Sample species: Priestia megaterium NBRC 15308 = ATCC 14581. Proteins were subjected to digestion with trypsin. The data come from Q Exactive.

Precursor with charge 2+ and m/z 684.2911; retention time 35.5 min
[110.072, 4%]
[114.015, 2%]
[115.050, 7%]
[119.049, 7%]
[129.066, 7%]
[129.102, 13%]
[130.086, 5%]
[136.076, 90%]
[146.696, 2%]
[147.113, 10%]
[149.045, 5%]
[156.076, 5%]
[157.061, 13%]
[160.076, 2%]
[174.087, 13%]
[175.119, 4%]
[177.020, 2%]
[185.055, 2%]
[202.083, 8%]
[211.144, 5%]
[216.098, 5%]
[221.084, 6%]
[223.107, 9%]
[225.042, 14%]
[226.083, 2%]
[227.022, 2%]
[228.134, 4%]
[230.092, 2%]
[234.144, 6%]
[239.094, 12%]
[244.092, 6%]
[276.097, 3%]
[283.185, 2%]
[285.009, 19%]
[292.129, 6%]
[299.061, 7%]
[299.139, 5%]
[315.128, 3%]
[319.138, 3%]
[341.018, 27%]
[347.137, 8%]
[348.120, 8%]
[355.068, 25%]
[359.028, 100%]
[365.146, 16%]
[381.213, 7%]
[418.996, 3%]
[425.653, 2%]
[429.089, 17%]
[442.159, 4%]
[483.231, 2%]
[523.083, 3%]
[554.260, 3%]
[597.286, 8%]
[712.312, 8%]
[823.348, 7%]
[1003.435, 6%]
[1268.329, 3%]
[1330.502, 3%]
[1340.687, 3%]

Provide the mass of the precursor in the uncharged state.
The neutral mass is 1366.568 Da, from (m/z − 1.00728) × 2.

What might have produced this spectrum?
NSYYQDTDFSK (99%)

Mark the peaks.
129.10: y1-H2O, 130.09: y1-NH3, 136.08: imm(Y), 147.11: y1, 174.09: a2, 185.06: b2-NH3, 202.08: b2, 234.14: y2, 347.14: b3-H2O, 348.12: b3-NH3, 365.15: b3, 381.21: y3, 597.29: y5, 712.31: y6, 823.35: y7-NH3, 1003.44: y8

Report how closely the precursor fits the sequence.
The calculated m/z comes out at 684.2911, for an error of -0.1 ppm.

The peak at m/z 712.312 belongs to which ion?
Ion: y6. m/z: 712.312. Corresponds to the last 6 residues (DTDFSK), charge 1+.

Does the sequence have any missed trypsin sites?
Missed sites: 0.